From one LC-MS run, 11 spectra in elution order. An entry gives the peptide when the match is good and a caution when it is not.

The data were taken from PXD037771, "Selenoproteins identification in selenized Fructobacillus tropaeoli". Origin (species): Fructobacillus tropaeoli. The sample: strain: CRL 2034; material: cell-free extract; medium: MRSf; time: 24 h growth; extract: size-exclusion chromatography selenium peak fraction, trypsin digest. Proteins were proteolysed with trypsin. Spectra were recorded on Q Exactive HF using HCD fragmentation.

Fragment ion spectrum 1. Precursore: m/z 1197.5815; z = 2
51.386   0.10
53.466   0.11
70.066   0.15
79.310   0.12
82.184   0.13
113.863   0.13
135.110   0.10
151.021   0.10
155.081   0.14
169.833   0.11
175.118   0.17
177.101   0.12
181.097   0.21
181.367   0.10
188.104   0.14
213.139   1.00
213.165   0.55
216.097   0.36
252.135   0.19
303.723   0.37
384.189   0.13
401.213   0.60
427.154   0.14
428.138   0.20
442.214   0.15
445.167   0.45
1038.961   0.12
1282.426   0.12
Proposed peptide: NTNDPTAPGTWIGPAEQNKPER isolated at M+1
Certainty: 60%
Measured neutral mass: 2393.148 Da (M+1 peak)
Peak identities:
70.066  immonium P
175.118  y1
188.104  a2
216.097  b2
384.189  y3-NH3
401.213  y3
427.154  b4-H2O
428.138  b4-NH3
445.167  b4

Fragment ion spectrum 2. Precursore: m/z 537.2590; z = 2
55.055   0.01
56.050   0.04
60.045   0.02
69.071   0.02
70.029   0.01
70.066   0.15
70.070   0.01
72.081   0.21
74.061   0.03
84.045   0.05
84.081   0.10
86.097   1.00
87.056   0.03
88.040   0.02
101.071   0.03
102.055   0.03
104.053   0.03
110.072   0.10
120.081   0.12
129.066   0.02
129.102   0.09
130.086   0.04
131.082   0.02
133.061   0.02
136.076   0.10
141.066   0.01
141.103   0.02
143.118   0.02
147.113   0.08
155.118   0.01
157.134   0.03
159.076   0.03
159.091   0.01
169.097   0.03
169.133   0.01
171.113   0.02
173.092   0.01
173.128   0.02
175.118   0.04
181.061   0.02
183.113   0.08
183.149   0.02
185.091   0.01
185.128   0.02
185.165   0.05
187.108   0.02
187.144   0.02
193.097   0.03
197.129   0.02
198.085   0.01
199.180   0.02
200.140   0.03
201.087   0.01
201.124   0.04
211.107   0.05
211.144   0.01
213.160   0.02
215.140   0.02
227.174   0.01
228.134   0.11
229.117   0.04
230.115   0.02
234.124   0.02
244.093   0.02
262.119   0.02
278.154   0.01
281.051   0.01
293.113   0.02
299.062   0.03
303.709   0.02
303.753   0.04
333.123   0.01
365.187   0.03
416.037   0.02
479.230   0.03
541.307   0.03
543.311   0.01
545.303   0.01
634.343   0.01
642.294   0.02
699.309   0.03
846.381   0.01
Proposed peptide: LNFGYNSMK
Certainty: 95%
Theoretical neutral mass: 1072.5012 Da
Intensity explained: 53%
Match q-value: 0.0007
Measured neutral mass: 1072.503 Da
Termini: one end was not made by the enzyme
Peak identities:
60.045  immonium S
84.081  immonium K-NH3
86.097  immonium L/I
87.056  immonium N
104.053  immonium M
120.081  immonium F
129.102  y1-H2O
130.086  y1-NH3
136.076  immonium Y
147.113  y1
200.140  a2
211.107  b2-NH3
228.134  b2
234.124  internal NF-CO
262.119  internal NF
278.154  y2
333.123  internal NSM
365.187  y3
479.230  y4
642.294  y5
699.309  y6
846.381  y7

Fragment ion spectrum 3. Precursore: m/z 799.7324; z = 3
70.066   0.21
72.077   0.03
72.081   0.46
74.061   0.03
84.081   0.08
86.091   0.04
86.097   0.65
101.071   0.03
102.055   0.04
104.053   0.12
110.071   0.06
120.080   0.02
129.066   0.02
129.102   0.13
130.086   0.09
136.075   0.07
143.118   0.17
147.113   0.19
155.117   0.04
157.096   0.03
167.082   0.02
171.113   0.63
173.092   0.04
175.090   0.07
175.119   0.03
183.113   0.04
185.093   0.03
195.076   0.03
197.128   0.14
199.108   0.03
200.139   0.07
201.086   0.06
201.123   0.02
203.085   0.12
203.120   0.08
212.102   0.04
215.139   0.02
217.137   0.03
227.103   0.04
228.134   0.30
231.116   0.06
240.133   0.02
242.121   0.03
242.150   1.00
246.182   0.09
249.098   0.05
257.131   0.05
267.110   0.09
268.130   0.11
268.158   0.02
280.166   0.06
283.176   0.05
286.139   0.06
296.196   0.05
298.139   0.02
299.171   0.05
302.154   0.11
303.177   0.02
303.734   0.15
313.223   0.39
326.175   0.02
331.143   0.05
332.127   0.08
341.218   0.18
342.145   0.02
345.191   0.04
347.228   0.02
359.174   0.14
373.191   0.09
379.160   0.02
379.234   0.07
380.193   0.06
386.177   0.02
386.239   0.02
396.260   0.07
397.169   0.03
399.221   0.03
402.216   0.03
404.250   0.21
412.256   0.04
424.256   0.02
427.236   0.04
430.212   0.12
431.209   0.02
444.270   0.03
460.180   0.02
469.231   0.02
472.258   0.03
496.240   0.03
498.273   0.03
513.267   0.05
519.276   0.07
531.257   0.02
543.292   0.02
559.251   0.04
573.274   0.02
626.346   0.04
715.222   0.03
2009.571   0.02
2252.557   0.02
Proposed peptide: IGAVMAEPSTINIHENAEN(+0.98)GTVK isolated at M+1
Certainty: 80%
Measured neutral mass: 2396.175 Da (M+1 peak)
Peak identities:
70.066  immonium P
72.081  immonium V
74.061  y1++
84.081  immonium K-NH3
86.097  immonium L/I
101.071  internal GA-CO
102.055  immonium E
104.053  immonium M
110.071  immonium H
129.066  internal GA
129.102  y1-H2O
130.086  y1-NH3
143.118  a2
147.113  y1
157.096  internal PS-CO
167.082  internal PS-H2O
171.113  b2
173.092  internal AE-CO
175.090  internal MA-CO
183.113  internal TV-H2O
185.093  internal PS
197.128  internal TI-H2O
199.108  internal EP-CO
200.139  internal IN-CO
201.086  internal AE
201.123  internal TV
203.085  internal MA
203.120  internal VM-CO
215.139  internal TI
227.103  internal EP
228.134  internal IN
231.116  internal VM
242.150  b3
246.182  y2
249.098  internal HE-H2O
267.110  internal HE
268.130  internal PST-H2O
286.139  internal PST
298.139  internal AEP
302.154  internal AVM
313.223  a4
332.127  internal MAE
341.218  b4
347.228  y3
359.174  internal GAVM
373.191  internal AVMA
380.193  internal IHE
386.239  y4-H2O
399.221  internal PSTI
404.250  y4
472.258  b5
513.267  internal PSTIN
519.276  y5
543.292  b6
626.346  internal PSTINI

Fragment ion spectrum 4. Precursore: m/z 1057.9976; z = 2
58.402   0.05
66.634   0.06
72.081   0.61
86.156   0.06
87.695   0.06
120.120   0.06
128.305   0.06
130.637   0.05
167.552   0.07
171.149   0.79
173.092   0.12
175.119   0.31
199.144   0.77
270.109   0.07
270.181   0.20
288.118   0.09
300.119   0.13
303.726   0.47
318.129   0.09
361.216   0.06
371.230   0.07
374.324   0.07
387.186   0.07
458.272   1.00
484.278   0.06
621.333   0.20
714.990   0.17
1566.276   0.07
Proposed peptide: VVATDTTTDFEGQEYPSVR
Certainty: 90%
Theoretical neutral mass: 2113.9804 Da
Intensity explained: 78%
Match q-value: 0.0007
Measured neutral mass: 2113.981 Da
Termini: one end was not made by the enzyme
Peak identities:
72.081  immonium V
171.149  a2
173.092  internal AT
175.119  y1
199.144  b2
270.109  internal ATD-H2O
270.181  b3
288.118  internal ATD
300.119  internal TDT-H2O
318.129  internal TDT
361.216  y3
371.230  b4
387.186  internal VATD
458.272  y4
621.333  y5

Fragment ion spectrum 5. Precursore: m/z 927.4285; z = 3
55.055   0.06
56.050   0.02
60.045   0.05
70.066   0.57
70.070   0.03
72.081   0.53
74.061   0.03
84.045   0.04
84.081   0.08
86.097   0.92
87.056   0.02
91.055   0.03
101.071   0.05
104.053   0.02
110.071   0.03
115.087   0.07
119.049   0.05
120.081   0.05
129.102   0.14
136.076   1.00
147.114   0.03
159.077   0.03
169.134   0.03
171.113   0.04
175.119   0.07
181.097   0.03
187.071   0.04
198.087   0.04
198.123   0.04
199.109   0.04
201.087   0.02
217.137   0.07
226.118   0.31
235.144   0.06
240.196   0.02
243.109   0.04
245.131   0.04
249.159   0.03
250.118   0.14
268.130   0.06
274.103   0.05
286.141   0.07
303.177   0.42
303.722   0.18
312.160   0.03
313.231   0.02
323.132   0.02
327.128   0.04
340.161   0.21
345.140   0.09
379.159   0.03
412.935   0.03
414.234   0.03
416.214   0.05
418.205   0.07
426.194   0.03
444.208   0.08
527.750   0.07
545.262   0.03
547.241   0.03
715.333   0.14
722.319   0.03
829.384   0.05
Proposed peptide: ASGEVTFDEEPTSLYVPQNPAEDQR isolated at M+1
Certainty: 90%
Theoretical neutral mass: 2778.2620 Da
Intensity explained: 80%
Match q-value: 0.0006
Measured neutral mass: 2779.264 Da (M+1 peak)
Peak identities:
60.045  immonium S
70.066  immonium P
72.081  immonium V
74.061  immonium T
84.045  immonium E-H2O
86.097  immonium L/I
87.056  immonium N
101.071  immonium Q
120.081  immonium F
136.076  immonium Y
159.077  b2
171.113  internal PT-CO
175.119  y1
181.097  internal PT-H2O
187.071  internal GE
198.087  b3-H2O
198.123  internal PQ-CO
199.109  internal PT
201.087  internal AE
226.118  internal PQ
243.109  internal QN
268.130  internal GEV-H2O
274.103  internal SGE
286.141  internal GEV
303.177  y2
327.128  b4-H2O
340.161  internal PQN
345.140  b4
416.214  a5
418.205  y3
426.194  b5-H2O
444.208  b5
527.750  y9++
545.262  b6
715.333  y6
829.384  y7

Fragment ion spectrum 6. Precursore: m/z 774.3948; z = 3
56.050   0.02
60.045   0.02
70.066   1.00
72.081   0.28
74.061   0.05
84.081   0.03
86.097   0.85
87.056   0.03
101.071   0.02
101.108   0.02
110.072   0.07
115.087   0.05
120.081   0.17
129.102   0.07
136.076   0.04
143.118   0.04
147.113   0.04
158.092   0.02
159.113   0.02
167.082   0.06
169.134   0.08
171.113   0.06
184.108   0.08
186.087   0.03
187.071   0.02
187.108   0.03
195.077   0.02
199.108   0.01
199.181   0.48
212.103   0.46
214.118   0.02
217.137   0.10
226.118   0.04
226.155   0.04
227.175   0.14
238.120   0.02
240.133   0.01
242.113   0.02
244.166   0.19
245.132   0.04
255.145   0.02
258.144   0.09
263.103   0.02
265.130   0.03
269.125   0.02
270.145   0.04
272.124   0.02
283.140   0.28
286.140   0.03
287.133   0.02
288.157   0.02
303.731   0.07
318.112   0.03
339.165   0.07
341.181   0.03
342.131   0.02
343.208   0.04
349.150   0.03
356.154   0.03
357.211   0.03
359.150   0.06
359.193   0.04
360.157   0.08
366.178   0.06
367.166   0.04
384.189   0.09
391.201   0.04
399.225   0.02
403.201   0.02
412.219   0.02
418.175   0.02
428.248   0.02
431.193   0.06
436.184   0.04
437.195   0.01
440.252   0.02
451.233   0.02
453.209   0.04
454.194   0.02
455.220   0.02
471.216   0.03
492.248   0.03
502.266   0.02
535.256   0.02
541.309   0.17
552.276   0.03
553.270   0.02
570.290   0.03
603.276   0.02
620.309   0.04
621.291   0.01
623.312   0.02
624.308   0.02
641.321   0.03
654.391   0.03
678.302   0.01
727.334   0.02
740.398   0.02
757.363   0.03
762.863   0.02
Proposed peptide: LLPNATSVAVFDTSFHQTM(+15.99)PK isolated at M+1
Certainty: 70%
Measured neutral mass: 2320.163 Da (M+1 peak)
Peak identities:
60.045  immonium S
70.066  immonium P
72.081  immonium V
74.061  y1++
84.081  immonium K-NH3
86.097  immonium L/I
87.056  immonium N
101.071  immonium Q
101.108  immonium K
110.072  immonium H
120.081  immonium F
129.102  y1-H2O
143.118  internal VA-CO
147.113  y1
158.092  internal NA-CO
159.113  internal SV-CO
171.113  internal VA
184.108  internal PN-CO
186.087  internal NA
187.108  internal SV
199.181  a2
212.103  internal PN
226.155  y2-H2O
227.175  b2
240.133  internal SVA-H2O
244.166  y2
258.144  internal SVA
263.103  internal FD
269.125  internal NAT-H2O
270.145  internal TSV-H2O
283.140  internal PNA
287.133  internal NAT
288.157  internal TSV
357.211  internal SVAV
359.193  internal ATSV
384.189  internal PNAT
391.201  y3
428.248  y4-CH4SO
492.248  y4
570.290  internal PNATSV
603.276  y5-NH3
620.309  y5
727.334  y12++
757.363  y6
762.863  y13++

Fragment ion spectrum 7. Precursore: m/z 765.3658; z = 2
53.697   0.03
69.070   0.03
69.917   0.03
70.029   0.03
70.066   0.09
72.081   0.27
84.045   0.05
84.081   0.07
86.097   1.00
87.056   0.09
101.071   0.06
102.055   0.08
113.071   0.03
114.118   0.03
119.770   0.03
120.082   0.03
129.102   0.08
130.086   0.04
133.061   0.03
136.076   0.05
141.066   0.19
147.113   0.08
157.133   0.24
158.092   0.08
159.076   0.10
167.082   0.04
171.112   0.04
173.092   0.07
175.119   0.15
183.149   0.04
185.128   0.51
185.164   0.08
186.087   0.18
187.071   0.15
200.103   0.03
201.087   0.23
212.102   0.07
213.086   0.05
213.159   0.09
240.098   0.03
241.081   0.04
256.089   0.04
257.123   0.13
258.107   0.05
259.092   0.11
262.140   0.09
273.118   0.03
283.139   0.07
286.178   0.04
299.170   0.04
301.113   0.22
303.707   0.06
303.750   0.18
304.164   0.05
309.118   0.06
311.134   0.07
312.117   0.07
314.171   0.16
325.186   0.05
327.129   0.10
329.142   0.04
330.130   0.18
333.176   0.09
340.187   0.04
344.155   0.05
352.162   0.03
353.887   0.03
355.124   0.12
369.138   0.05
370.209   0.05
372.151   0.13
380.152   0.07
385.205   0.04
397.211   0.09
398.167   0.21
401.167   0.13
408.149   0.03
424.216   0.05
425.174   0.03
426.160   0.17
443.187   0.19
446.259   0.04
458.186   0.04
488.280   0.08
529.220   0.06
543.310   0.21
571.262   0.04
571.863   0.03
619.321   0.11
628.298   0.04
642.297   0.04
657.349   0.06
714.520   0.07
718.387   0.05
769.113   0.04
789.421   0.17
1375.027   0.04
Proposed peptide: NAN(+0.98)AAIEGMNPLADK
Certainty: 60%
Other contenders: N(+0.98)ANAAIEGMNPLADK (confidence 40%)
Measured neutral mass: 1528.717 Da
Peak identities, assuming the first:
70.066  immonium P
84.045  immonium E-H2O
84.081  immonium K-NH3
86.097  immonium L/I
87.056  a1
102.055  immonium E
129.102  y1-H2O
130.086  y1-NH3
147.113  y1
158.092  a2
186.087  b2
258.107  internal AN(+0.98)A
262.140  y2
273.118  a3
301.113  b3
314.171  internal AIE
325.186  internal NPL
329.142  internal AN(+0.98)AA
333.176  y3
344.155  a4
355.124  b4-NH3
372.151  b4
385.205  internal AAIE
425.174  b5-H2O
426.160  b5-NH3
443.187  b5
446.259  y4
543.310  y5
657.349  y6

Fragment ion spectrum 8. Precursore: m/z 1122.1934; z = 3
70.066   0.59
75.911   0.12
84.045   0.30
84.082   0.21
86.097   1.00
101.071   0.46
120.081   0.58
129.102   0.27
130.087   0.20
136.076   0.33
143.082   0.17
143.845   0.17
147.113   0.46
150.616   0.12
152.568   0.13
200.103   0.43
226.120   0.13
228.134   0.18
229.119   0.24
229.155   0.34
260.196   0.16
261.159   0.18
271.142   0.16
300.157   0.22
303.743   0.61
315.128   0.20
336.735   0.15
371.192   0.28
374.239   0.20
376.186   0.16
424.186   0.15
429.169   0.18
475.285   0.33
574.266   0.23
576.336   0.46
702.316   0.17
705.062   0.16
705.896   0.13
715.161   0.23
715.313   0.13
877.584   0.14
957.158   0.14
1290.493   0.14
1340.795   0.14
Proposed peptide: QPYGQQQDEDDAQAALDFINPDQTVTTNIK isolated at M+1
Certainty: 85%
Theoretical neutral mass: 3362.5539 Da
Intensity explained: 74%
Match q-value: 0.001
Measured neutral mass: 3363.558 Da (M+1 peak)
Peak identities:
70.066  immonium P
84.045  immonium E-H2O
84.082  immonium K-NH3
86.097  immonium L/I
101.071  a1
120.081  immonium F
129.102  y1-H2O
130.087  y1-NH3
136.076  immonium Y
143.082  internal AA
147.113  y1
200.103  internal AQ
226.120  b2
228.134  internal IN
229.119  internal LD
260.196  y2
261.159  internal FI
271.142  internal AQA
300.157  internal ALD
315.128  internal DAQ
371.192  internal AALD
374.239  y3
376.186  internal LDF
429.169  b4-NH3
475.285  y4
574.266  b5
576.336  y5
702.316  b6

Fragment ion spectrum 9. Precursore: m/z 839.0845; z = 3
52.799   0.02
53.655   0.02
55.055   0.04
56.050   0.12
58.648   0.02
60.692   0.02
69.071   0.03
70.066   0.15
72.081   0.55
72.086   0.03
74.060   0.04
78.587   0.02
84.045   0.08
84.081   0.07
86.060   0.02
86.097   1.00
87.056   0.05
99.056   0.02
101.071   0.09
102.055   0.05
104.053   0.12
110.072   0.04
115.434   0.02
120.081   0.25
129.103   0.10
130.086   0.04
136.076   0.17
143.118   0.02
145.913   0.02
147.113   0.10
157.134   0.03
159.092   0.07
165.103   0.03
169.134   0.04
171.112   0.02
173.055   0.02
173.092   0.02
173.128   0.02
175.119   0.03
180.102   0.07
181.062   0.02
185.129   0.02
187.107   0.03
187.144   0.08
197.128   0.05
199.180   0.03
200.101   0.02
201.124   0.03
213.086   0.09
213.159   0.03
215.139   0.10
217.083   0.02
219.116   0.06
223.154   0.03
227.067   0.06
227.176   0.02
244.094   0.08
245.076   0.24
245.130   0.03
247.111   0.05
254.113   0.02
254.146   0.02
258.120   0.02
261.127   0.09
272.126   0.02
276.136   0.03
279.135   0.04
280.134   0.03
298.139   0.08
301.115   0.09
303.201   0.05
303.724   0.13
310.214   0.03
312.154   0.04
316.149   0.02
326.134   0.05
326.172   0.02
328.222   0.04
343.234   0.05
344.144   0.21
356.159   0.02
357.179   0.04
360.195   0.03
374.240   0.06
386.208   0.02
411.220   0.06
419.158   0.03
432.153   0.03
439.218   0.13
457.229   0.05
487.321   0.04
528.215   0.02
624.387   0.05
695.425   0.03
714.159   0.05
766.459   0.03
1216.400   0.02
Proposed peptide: EDVLMVGDQM(+15.99)LTDVWAAHLAGVK isolated at M+1
Certainty: 55%
Other contenders: EDVLM(+15.99)VGDQMLTDVWAAHLAGVK isolated at M+1 (confidence 30%)
Measured neutral mass: 2514.232 Da (M+1 peak)
Peak identities, assuming the first:
72.081  immonium V
74.060  y1++
84.045  immonium E-H2O
84.081  immonium K-NH3
86.097  immonium L/I
101.071  immonium Q
102.055  a1
104.053  immonium M
110.072  immonium H
129.103  y1-H2O
130.086  y1-NH3
147.113  y1
157.134  internal LA-CO
159.092  immonium W
173.055  internal GD
185.129  internal LA
187.144  internal LT-CO
197.128  internal LT-H2O
213.159  internal VL
215.139  internal LT
217.083  a2
227.067  b2-H2O
244.094  internal DQ
245.076  b2
245.130  internal LM
261.127  internal M(+15.99)L
272.126  internal VGD
301.115  internal GDQ
303.201  y3
316.149  a3
326.134  b3-H2O
344.144  b3
374.240  y4
439.218  b4-H2O
457.229  b4
487.321  y5
624.387  y6
695.425  y7
766.459  y8

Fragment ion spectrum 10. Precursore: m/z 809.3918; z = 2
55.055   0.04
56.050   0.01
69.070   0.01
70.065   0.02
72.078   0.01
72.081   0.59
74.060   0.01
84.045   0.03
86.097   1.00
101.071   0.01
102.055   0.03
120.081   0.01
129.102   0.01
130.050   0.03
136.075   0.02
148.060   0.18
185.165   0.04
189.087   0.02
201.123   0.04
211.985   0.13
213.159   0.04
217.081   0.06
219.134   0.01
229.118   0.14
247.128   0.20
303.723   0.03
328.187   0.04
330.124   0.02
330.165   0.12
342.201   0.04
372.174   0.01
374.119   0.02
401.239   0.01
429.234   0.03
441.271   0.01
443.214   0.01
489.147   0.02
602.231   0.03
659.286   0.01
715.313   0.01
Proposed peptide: TDLVDDEELIDLVE
Certainty: 80%
Measured neutral mass: 1616.769 Da
Peak identities:
72.081  immonium V
74.060  a1
84.045  immonium E-H2O
86.097  immonium L/I
102.055  immonium E
130.050  y1-H2O
148.060  y1
185.165  internal LV-CO
189.087  a2
213.159  internal LV
217.081  b2
229.118  y2-H2O
247.128  y2
328.187  internal DLV
330.165  b3
342.201  y3-H2O
372.174  internal EEL
374.119  internal DEE
401.239  a4
429.234  b4
441.271  internal IDLV
443.214  internal DLVD
489.147  internal DDEE
659.286  b6

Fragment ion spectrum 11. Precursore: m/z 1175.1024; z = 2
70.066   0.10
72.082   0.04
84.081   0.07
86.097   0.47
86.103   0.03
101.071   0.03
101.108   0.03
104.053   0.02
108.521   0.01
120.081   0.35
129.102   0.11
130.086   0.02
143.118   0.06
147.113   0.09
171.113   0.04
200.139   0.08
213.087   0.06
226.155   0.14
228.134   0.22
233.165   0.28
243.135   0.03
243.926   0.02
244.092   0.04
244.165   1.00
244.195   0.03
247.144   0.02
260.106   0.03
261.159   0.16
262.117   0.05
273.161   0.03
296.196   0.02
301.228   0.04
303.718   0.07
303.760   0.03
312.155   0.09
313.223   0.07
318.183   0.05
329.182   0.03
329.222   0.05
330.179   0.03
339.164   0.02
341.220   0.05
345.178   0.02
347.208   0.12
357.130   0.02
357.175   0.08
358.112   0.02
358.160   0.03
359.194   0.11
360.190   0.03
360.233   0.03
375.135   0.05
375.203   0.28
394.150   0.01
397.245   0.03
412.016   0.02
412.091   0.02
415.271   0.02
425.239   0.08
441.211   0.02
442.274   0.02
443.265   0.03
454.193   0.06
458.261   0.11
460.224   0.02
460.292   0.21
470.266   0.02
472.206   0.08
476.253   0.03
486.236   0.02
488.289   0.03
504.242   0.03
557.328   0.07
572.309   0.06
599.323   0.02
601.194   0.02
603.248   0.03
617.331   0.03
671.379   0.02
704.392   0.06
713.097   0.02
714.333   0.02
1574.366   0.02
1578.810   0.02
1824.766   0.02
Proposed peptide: FLGGIEDMQDLPDVLFVVDPK isolated at M+2
Certainty: 99%
Theoretical neutral mass: 2346.1817 Da
Intensity explained: 80%
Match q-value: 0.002
Measured neutral mass: 2348.190 Da (M+2 peak)
Peak identities:
70.066  immonium P
72.082  immonium V
84.081  immonium K-NH3
86.097  immonium L/I
101.071  immonium Q
101.108  immonium K
104.053  immonium M
120.081  immonium F
129.102  y1-H2O
130.086  y1-NH3
143.118  internal LG-CO
147.113  y1
171.113  internal LG
213.087  internal PD
226.155  y2-H2O
228.134  internal LGG
233.165  a2
243.135  internal IE
244.092  internal QD
244.165  y2
247.144  internal FV
260.106  internal MQ
261.159  b2
312.155  internal PDV
318.183  b3
341.220  internal LGGI
347.208  a4
357.175  internal QDL
358.160  internal IED
359.194  y3
375.135  internal DMQ
375.203  b4
425.239  internal LPDV
458.261  y4
460.292  a5
488.289  b5
557.328  y5
572.309  internal PDVLF
599.323  b6-H2O
617.331  b6
671.379  internal PDVLFV
704.392  y6
714.333  b7-H2O